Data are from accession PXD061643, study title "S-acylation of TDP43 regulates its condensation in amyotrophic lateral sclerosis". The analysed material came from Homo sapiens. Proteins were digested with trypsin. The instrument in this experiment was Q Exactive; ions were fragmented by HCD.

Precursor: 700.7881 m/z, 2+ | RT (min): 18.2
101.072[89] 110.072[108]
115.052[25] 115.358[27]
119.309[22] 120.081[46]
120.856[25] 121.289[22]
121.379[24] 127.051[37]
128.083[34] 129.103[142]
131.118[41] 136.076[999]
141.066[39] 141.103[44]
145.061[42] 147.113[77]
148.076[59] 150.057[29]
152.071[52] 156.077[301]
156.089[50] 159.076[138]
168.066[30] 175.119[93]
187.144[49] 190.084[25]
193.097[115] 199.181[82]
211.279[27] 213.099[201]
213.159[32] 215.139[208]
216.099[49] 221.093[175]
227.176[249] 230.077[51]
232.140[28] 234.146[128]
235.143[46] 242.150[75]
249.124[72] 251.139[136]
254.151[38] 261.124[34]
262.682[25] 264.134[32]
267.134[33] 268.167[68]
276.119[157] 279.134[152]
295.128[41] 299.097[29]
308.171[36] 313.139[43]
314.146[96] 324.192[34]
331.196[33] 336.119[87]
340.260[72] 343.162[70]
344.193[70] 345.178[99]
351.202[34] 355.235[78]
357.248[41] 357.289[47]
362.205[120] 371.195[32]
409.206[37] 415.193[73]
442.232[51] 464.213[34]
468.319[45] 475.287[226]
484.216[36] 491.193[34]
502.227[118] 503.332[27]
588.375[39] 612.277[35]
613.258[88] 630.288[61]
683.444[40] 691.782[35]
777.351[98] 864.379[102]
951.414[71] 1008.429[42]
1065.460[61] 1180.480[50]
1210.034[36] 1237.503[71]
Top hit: YGDGGSSFQSTTGH
Estimated confidence: very strong, 99%
Modified residues: none
Formula: C58H81N17O24
Error: -1.7 ppm
Explained intensity: 48%
Bond coverage: 13 of 13
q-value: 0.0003
Taxon: Homo sapiens
Specificity: one end was not made by the enzyme
Order not shown by the fragments: none
Peak identities:
156.077,y1
213.099,y2
314.146,y3
415.193,y4
502.227,y5
630.288,y6
777.351,y7
864.379,y8
951.414,y9
1008.429,y10
1065.460,y11
1180.480,y12
1237.503,y13
221.093,b2
336.119,b3
484.216,y5-H2O
612.277,y6-H2O
613.258,y6-NH3
193.097,a2
691.782,precursor-H2O²⁺
115.052,internal GG
127.051,internal GS-H2O
141.066,internal TG-H2O
145.061,internal GS
159.076,internal TG
216.099,internal QS
230.077,internal GDG
464.213,internal FQST
101.072,Imm-Q
110.072,Imm-H
120.081,Imm-F
136.076,Imm-Y